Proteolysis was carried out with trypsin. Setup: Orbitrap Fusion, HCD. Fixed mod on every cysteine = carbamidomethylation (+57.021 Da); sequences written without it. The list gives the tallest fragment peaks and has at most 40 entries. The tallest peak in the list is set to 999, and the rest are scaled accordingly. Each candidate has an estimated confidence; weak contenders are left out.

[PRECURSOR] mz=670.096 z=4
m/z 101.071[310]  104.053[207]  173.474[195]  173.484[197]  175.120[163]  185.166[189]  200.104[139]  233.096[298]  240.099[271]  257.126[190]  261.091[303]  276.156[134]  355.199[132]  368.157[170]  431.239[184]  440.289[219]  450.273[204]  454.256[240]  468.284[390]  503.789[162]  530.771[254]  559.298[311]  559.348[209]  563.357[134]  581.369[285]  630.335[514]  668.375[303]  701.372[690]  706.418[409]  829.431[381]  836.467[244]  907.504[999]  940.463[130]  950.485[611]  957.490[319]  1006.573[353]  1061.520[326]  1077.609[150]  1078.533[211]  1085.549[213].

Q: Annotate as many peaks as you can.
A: [(907.50, "b9"), (701.37, "y6"), (630.34, "y5"), (829.43, "y7"), (1006.57, "b10"), (957.49, "y8"), (559.30, "y4"), (101.07, "imm Q"), (668.38, "b6"), (836.47, "b8"), (454.26, "b9(2+)"), (1085.55, "y9"), (104.05, "imm M"), (257.13, "internal QQ"), (185.17, "a2"), (431.24, "y3"), (175.12, "y1"), (503.79, "b10(2+)"), (1077.61, "b11"), (200.10, "internal AQ"), (940.46, "y8-NH3")]

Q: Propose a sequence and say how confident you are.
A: VISRPDPAAVAQQQMQQQAAQQQR
Posterior probability: 99%
Other possibilities: none